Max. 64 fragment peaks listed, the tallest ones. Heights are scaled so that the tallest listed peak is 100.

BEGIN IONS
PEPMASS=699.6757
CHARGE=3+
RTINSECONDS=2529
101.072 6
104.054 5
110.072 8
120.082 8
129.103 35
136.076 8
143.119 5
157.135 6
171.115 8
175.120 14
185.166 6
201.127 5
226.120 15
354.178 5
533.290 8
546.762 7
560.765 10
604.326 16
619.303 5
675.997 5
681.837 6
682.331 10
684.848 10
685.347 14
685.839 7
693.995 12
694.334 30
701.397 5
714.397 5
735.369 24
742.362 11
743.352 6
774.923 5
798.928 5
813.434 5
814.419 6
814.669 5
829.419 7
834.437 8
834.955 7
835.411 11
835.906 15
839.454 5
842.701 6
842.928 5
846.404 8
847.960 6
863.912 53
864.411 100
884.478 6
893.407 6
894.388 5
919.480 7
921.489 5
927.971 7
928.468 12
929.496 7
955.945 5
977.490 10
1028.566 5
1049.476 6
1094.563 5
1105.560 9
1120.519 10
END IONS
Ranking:
- AGNKGWDAAVGAIEMANLMR + a sodium ion in place of a proton (+21.982 Da) (site open), 90%
Source protein: 6,7-dimethyl-8-ribityllumazine synthase (ribH, A0A1M6KFX8) | Position in protein: 133-152
Explained peaks:
101.072  a2
104.054  imm. M
143.119  internal-AV-CO
171.115  internal-AV
175.120  y1
354.178  b4-NH3
533.290  y4
560.765  b12++
604.326  y5
675.997  y19+++
681.837  b14++
693.995  parent-NH3+++
694.334  parent-NH3+++ isotope
735.369  y6
742.362  y14++
835.411  y15++
835.906  y15++ isotope
846.404  y7-H2O
863.912  y16++
864.411  y7
893.407  b9
927.971  y17++
928.468  y17++ isotope
977.490  y8
1049.476  b11
1105.560  y10
1120.519  b12

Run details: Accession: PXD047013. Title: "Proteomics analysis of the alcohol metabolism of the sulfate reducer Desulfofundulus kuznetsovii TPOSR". Sampled organism(s): Desulfofundulus sp. TPOSR. The enzyme used for digestion was trypsin. How were the spectra acquired? On Orbitrap Exploris 480, using HCD.